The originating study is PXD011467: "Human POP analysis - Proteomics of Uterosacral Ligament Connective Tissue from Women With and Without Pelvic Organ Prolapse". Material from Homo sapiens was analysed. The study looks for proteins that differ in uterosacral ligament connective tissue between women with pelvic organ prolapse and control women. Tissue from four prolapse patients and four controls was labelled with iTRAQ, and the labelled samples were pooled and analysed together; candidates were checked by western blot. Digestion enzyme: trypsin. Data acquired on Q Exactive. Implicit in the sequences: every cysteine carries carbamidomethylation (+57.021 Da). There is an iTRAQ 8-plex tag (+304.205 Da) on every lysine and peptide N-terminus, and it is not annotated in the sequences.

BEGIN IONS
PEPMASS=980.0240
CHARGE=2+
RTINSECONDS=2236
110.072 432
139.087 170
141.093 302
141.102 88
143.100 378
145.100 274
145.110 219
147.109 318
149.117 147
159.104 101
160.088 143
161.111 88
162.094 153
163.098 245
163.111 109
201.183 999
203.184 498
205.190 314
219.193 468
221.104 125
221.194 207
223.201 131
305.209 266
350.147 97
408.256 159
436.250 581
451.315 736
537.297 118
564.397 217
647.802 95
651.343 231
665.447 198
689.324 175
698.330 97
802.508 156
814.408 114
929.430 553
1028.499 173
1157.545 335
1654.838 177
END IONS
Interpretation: MTNYDVEHTIK (confidence 0.99)
Mods: only the fixed ones
Molecular formula: C72[13C]14H139N21[15N]2O26S
Monoisotopic mass: 1958.0393 Da
Matched intensity: 45%
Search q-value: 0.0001
From protein: Annexin A6 (ANXA6, P08133)
Position in protein: 569-579
Neutral mass: 1958.033 Da
What each peak is: 451.32: y1; 436.25: b1; 929.43: b5; 110.07: Imm-H; 1157.55: b7; 305.21: tag ion; 651.34: b3; 564.40: y2; 665.45: y3; 689.32: b9-H2O++; 1028.50: b6; 408.26: a1; 802.51: y4; 537.30: b2; 814.41: b4; 698.33: b9++; 647.80: b8++